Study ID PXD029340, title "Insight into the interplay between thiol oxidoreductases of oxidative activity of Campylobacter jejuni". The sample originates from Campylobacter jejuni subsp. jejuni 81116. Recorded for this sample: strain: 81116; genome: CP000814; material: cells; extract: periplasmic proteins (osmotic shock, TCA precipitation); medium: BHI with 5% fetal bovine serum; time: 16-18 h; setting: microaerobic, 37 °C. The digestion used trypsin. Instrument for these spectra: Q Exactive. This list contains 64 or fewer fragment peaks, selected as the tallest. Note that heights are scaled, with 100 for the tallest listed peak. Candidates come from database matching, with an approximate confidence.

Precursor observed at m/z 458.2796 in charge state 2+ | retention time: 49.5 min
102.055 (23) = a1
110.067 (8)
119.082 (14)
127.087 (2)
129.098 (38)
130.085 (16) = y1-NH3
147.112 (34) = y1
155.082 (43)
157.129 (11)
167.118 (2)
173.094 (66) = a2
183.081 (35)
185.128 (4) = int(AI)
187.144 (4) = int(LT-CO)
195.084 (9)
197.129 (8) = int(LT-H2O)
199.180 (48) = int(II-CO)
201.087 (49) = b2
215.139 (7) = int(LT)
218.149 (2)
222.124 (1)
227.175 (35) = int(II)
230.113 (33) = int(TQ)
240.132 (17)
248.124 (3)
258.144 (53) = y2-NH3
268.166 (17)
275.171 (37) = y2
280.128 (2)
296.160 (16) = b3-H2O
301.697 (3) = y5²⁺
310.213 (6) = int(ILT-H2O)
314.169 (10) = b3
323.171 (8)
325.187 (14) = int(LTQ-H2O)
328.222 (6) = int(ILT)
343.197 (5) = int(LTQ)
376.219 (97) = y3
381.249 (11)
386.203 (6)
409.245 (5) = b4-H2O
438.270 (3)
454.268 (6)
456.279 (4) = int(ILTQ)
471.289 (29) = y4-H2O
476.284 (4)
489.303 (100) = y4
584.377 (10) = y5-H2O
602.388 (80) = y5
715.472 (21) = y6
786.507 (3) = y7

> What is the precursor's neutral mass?
The value is 914.545 Da, the product of (m/z − 1.00728) and 2.

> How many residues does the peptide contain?
Its length is 8 residues.

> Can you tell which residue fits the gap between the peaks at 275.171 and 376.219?
The peaks are 101.048 apart, matching threonine (T) with residue mass 101.048.

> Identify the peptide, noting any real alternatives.
EAIILTQK (secure, 99%)

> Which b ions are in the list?
b2 and b3.

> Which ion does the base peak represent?
The m/z 489.303 peak is y4, meaning the last 4 residues (LTQK), charge 1+.